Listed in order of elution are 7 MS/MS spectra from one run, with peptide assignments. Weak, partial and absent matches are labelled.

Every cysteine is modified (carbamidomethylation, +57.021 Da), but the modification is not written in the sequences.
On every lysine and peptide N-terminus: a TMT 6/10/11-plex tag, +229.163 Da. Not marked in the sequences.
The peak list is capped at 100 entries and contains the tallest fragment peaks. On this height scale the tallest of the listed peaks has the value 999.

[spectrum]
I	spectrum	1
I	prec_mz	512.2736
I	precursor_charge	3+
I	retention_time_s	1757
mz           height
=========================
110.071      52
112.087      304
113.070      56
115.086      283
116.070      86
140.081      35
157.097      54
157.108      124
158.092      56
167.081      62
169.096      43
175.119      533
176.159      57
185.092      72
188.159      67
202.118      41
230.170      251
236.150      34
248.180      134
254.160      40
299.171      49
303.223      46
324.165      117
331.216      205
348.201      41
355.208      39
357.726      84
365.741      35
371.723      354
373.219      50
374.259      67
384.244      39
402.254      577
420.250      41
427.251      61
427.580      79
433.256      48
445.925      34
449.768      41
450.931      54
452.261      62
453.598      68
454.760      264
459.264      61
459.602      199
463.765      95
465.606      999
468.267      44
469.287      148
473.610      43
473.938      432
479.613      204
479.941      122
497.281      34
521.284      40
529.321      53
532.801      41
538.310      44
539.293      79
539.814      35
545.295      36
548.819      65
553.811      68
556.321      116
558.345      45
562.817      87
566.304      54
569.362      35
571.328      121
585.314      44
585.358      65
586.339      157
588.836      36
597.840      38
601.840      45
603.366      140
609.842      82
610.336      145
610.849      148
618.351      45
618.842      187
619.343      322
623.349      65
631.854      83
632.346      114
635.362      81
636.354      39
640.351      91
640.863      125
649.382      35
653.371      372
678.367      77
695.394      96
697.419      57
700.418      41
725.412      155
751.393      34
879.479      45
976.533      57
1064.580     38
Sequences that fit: {"TAPSRPS[Phospho]PTRR": "90%", "TAPSRPSPT[Phospho]RR": "5%"}
The doubt is over which residue is modified.
Matched intensity: 34% | Source protein: Nuclear receptor coactivator 5 (NCOA5, Q9HCD5) | Organism: Homo sapiens | Order not shown by the fragments: P3-S4, P8-R10
Fragment annotation for the leading candidate: 112.09 (immonium R-NH3) | 157.11 (y1-H2O) | 158.09 (y1-NH3) | 175.12 (y1) | 230.17 (tag ion) | 303.22 (a1) | 331.22 (b1) | 348.20 (y6-H3PO4++) | 355.21 (int. PTR) | 371.72 (b5++) | 374.26 (a2) | 384.24 (b2-H2O) | 402.25 (b2) | 420.25 (b6++) | 454.76 (b7-H3PO4++) | 479.61 (precursor-H3PO4+++) | 529.32 (y4) | 553.81 (b9-H3PO4++) | 558.35 (a4) | 586.34 (b4) | 631.85 (b10-H3PO4++) | 695.39 (y6-H3PO4) | 725.41 (b5-NH3)

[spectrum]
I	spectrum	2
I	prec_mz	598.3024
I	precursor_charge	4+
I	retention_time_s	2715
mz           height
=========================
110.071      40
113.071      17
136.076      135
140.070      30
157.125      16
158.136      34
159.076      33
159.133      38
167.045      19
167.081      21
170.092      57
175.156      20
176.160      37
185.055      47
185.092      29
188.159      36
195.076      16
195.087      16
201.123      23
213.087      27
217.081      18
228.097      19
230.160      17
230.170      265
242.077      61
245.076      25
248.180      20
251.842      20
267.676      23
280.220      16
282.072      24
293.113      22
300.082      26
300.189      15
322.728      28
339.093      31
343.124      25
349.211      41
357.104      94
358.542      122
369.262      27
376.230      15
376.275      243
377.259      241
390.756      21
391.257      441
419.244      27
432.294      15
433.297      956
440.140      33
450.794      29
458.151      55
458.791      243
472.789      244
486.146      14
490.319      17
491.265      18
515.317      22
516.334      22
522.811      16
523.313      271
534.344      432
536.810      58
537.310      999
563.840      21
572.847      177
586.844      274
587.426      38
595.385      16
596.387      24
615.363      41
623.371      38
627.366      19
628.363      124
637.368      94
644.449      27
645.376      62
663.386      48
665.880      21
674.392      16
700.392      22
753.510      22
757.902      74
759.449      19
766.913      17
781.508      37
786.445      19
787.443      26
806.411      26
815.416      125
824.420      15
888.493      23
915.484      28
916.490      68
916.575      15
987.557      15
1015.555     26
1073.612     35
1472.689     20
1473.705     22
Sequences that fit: {"KGHYEVTGS[Phospho]DDETGK": "95%", "KGHYEVT[Phospho]GSDDETGK": "5%"}
The doubt is over which residue is modified.
Matched intensity: 66% | Source protein: Neuroblast differentiation-associated protein AHNAK (AHNAK, Q09666) | Organism: Homo sapiens | Order not shown by the fragments: S9-D11
Fragment annotation for the leading candidate: 110.07 (immonium H) | 136.08 (immonium Y) | 159.08 (int. TG) | 195.09 (int. GH) | 201.12 (int. VT) | 217.08 (int. DE-CO) | 230.17 (tag ion) | 245.08 (int. DE) | 267.68 (y3++) | 293.11 (int. YE) | 322.73 (b2++) | 358.54 (b5+++) | 376.28 (y1) | 391.26 (b3++) | 433.30 (y2) | 472.79 (b4++) | 516.33 (y3-H2O) | 534.34 (y3) | 537.31 (b5++) | 586.84 (b6++) | 587.43 (b1) | 628.36 (b7-H2O++) | 637.37 (b7++) | 644.45 (b2) | 645.38 (y4-H2O) | 663.39 (y4) | 665.88 (b8++) | 700.39 (b9-H3PO4++) | 753.51 (a3) | 757.90 (b10-H3PO4++) | 781.51 (b3) | 815.42 (b11-H3PO4++) | 1073.61 (b5)

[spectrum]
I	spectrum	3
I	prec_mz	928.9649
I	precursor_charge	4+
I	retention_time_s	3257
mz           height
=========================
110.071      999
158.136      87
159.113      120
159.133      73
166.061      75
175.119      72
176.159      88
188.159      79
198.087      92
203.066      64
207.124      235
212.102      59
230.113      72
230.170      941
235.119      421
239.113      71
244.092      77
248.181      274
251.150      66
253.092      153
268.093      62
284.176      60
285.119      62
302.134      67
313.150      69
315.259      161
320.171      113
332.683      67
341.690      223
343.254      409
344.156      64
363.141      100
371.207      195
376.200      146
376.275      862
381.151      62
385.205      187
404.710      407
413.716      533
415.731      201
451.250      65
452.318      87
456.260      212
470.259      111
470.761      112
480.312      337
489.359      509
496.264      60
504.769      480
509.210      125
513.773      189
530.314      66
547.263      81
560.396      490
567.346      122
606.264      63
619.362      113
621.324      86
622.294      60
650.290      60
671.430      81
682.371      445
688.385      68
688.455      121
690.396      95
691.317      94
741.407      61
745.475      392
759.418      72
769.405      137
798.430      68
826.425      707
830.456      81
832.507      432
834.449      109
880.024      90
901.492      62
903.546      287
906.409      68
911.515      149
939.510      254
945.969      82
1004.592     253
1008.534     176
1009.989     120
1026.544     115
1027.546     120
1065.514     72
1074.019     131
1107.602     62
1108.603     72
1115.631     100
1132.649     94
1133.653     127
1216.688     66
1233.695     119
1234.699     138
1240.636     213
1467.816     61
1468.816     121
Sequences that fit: {"LHSDSGISVDSQS[Phospho]LHDQQPHTQTASGQALK at M+2": "35%", "LHSDSGISVDS[Phospho]QSLHDQQPHTQTASGQALK at M+2": "35%", "LHSDSGISVDS[Phospho]Q[Deamidated]SLHDQQPHTQTASGQALK at M+1": "15%", "LHSDSGISVDS[Phospho]QSLHDQ[Deamidated]QPHTQTASGQALK at M+1": "10%"}
Source protein: Tumor necrosis factor receptor superfamily member 16 (NGFR, P08138) | Organism: Homo sapiens
Fragment annotation for the leading candidate: 110.07 (immonium H) | 203.07 (int. SD) | 207.12 (int. PH-CO) | 212.10 (int. TQ-H2O) | 230.11 (int. TQ) | 230.17 (tag ion) | 235.12 (int. PH) | 239.11 (int. HT) | 244.09 (int. DQ) | 251.15 (int. LH) | 253.09 (int. HD) | 284.18 (b3++) | 302.13 (int. SVD) | 315.26 (a1) | 332.68 (b4-H2O++) | 341.69 (b4++) | 343.25 (b1) | 344.16 (int. ASGQ) | 376.20 (b5-H2O++) | 376.28 (y1) | 381.15 (int. HDQ) | 385.21 (b5++) | 404.71 (b6-H2O++) | 413.72 (b6++) | 452.32 (a2) | 470.26 (b7++) | 470.76 (b7++ iso1) | 480.31 (b2) | 489.36 (y2) | 504.77 (b8-H2O++) | 509.21 (int. HDQQ) | 513.77 (b8++) | 560.40 (y3) | 567.35 (b3) | 671.43 (y4-NH3) | 682.37 (b4) | 688.46 (y4) | 741.41 (a5) | 745.48 (y5) | 769.41 (b5) | 798.43 (y13++) | 826.43 (b6) | 832.51 (y6) | 903.55 (y7) | 911.52 (a7) | 939.51 (b7) | 1004.59 (y8) | 1008.53 (b8-H2O) | 1026.54 (b8) | 1027.55 (b8 iso1) | 1107.60 (b9-H2O) | 1108.60 (b9-H2O iso1) | 1115.63 (y9-NH3) | 1132.65 (y9) | 1133.65 (y9 iso1) | 1233.70 (y10) | 1234.70 (y10 iso1) | 1240.64 (b10) | 1467.82 (y12) | 1468.82 (y12 iso1)

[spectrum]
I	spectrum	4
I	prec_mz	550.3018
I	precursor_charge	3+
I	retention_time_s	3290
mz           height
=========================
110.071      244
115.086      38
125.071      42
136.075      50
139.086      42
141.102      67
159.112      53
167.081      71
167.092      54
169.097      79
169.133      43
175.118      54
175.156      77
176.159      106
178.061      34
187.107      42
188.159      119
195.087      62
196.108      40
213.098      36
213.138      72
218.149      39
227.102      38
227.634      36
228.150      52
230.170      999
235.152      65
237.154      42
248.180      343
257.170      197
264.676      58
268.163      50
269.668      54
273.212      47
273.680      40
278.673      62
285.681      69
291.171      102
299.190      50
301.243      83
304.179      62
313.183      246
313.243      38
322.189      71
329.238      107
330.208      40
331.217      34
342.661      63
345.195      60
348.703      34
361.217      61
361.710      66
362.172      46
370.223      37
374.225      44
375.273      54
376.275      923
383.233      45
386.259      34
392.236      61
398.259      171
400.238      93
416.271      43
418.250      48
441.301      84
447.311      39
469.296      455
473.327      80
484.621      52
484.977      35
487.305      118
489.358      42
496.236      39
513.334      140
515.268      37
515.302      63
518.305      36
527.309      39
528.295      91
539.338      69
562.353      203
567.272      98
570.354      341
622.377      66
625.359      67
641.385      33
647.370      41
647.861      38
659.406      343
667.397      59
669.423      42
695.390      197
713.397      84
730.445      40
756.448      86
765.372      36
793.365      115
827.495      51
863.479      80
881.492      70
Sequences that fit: {"VS[Phospho]APEVSVGHK at M+1": "98%"}
Matched intensity: 45% | Source protein: Neuroblast differentiation-associated protein AHNAK (AHNAK, Q09666) | Organism: Homo sapiens | Order not shown by the fragments: P4-E5
Fragment annotation: 110.07 (immonium H) | 230.17 (tag ion) | 257.17 (y2++) | 285.68 (y3++) | 301.24 (a1) | 329.24 (b1) | 376.28 (y1) | 398.26 (b2-H3PO4) | 469.30 (b3-H3PO4) | 496.24 (b2) | 513.33 (y2) | 567.27 (b3) | 570.35 (y3) | 669.42 (y4) | 695.39 (b5-H3PO4) | 756.45 (y5) | 765.37 (a5) | 793.37 (b5) | 881.49 (b7-H3PO4)

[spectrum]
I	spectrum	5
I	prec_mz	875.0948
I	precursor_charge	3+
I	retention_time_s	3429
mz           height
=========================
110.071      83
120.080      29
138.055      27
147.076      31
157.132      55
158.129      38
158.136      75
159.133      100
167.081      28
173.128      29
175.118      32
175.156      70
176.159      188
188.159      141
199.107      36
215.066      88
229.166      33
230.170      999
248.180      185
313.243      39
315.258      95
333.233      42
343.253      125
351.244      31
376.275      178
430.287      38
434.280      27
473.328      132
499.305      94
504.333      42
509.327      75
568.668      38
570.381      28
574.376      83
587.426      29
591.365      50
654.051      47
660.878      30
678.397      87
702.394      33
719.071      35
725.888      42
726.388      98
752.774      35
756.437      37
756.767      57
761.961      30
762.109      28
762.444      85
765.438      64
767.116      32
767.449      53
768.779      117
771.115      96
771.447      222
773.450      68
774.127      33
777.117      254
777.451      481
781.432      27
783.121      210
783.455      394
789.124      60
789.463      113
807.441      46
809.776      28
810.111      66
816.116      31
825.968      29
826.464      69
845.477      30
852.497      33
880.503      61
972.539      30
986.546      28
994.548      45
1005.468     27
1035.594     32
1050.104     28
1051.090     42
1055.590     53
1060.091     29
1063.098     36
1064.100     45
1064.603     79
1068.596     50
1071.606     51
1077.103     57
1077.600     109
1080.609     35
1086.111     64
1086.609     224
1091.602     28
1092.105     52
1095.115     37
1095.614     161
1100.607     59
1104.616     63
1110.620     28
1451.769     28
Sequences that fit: {"LSS[Phospho]LRAST[Phospho]S[Phospho]KSESSQK": "15%", "LSS[Phospho]LRAST[Phospho]SKS[Phospho]ESSQK": "15%", "LSS[Phospho]LRAS[Phospho]TSKS[Phospho]ESSQK": "15%", "LSS[Phospho]LRAS[Phospho]TS[Phospho]KSESSQK": "15%"}
The doubt is over which residue is modified.
Fragment annotation for the leading candidate: 230.17 (tag ion) | 315.26 (a1) | 343.25 (b1) | 376.28 (y1) | 430.29 (b2) | 499.31 (b3-H3PO4) | 504.33 (y2) | 591.37 (y3) | 660.88 (y8-H3PO4++) | 678.40 (y4) | 807.44 (y5)

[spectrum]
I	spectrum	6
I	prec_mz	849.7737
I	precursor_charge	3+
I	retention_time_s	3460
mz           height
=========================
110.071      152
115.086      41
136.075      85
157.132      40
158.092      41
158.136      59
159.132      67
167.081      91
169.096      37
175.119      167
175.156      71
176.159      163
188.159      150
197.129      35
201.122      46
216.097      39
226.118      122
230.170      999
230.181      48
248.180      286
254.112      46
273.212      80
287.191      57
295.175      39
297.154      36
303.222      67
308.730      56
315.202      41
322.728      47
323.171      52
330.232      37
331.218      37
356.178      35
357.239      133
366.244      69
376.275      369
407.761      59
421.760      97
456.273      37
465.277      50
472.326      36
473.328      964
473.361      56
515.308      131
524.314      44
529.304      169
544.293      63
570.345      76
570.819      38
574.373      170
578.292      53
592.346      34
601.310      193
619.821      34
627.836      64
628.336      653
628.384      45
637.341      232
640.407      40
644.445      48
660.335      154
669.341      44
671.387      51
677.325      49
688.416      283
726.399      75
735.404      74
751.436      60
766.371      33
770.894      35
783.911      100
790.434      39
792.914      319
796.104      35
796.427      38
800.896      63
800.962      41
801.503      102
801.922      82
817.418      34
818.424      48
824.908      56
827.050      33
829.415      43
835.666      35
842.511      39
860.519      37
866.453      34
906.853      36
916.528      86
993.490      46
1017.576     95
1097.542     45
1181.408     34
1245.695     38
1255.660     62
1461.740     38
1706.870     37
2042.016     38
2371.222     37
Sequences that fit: {"GKS[Phospho]ESQM[Oxidation]DITDINTPK": "65%", "GKSES[Phospho]QM[Oxidation]DITDINTPK": "35%"}
The doubt is over which residue is modified.
Source protein: Neprilysin (MME, P08473) | Organism: Homo sapiens
Fragment annotation for the leading candidate: 230.17 (tag ion) | 287.19 (b1) | 322.73 (b2++) | 357.24 (b3-H3PO4++) | 376.28 (y1) | 421.76 (b4-H3PO4++) | 465.28 (b5-H3PO4++) | 473.33 (y2) | 529.30 (b6-H3PO4++) | 574.37 (y3) | 578.29 (b6++) | 644.45 (b2) | 660.34 (b8-H3PO4++) | 671.39 (y4-NH3) | 688.42 (y4) | 801.50 (y5) | 824.91 (b11-H3PO4++) | 842.51 (b4-H3PO4) | 916.53 (y6) | 1017.58 (y7) | 1245.70 (y9)

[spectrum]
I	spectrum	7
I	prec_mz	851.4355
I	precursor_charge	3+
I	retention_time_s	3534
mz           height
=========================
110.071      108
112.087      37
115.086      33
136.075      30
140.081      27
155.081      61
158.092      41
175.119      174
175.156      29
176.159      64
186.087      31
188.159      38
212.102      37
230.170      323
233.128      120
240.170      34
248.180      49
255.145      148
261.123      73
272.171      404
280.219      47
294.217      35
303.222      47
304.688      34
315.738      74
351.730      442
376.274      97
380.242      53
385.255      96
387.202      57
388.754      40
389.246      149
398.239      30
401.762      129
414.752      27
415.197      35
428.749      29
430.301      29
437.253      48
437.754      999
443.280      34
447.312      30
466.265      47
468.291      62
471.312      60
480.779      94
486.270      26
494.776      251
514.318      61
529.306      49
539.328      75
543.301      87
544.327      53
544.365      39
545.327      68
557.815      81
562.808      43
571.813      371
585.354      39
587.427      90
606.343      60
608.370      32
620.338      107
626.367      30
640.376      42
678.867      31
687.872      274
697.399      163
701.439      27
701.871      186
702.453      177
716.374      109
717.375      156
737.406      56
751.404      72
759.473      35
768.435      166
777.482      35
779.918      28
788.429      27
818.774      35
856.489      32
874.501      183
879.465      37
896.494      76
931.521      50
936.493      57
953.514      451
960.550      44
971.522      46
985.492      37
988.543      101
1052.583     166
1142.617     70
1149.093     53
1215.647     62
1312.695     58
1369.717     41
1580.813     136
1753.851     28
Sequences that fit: {"KDSNGPSDPGGGIEMSEFIR at M+1": "30%"}
Fragment annotation: 112.09 (immonium R-NH3) | 158.09 (y1-NH3) | 175.12 (y1) | 230.17 (tag ion) | 294.22 (b1++) | 351.73 (b2++) | 480.78 (b5++) | 529.31 (b6++) | 587.43 (b1) | 678.87 (b9++) | 702.45 (b2) | 960.55 (b5) | 985.49 (b16-H2O++)

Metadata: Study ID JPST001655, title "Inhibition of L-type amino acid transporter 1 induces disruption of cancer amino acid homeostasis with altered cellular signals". The sample under study is from Homo sapiens. Experimental condition: material: biliary tract cancer cells; strain: KKU-213; time: 30 min; extract: Fe(III)-IMAC phosphopeptide enrichment. Digest: trypsin. Acquisition instrument: Q Exactive.